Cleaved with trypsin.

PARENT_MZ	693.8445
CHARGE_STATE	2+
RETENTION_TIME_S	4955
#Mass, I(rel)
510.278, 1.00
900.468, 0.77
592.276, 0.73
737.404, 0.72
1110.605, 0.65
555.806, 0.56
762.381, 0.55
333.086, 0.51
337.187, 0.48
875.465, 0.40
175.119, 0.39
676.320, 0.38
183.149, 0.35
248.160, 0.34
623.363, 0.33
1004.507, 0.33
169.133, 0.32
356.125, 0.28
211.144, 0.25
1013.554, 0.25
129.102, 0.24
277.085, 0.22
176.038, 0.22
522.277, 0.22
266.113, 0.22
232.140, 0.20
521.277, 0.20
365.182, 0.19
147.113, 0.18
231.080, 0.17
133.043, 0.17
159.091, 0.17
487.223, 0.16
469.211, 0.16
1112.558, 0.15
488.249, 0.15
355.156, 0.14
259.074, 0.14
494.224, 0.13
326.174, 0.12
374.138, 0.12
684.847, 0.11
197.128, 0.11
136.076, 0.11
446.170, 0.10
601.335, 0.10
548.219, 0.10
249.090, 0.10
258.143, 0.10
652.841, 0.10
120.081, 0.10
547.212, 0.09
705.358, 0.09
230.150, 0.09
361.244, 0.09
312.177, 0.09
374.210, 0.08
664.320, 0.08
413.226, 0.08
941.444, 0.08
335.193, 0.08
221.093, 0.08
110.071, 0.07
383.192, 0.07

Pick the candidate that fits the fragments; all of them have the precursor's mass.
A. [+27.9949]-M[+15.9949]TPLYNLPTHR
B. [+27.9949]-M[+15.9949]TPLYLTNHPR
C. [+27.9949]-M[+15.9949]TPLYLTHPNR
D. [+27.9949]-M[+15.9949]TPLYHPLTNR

Choice A ([+27.9949]-M[+15.9949]TPLYNLPTHR). Matching b and y ions: 14 for A, 10 for B, 10 for C and 10 for D.

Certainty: fairly high, 85%
Other possibilities: M[+15.9949]T[+27.9949]PLYNLPTHR (very low, 5%)
Peak assignments, assuming the first: y1 175.119, y2 312.177, y3 413.226, y4 510.278, y5 623.363, y6 737.404, y7 900.468, y8 1013.554, y9 1110.605, y9++ 555.806, b1 176.038, b2 277.085, b3 374.138, b4 487.223, b2-H2O 259.074, b3-H2O 356.125, b4-H2O 469.211, a2 249.090, internal-PL-CO 183.149, internal-PL 211.144, internal-PLY 374.210, internal-PLYN 488.249, internal-PLYNL 601.335, imm H 110.071, imm Y 136.076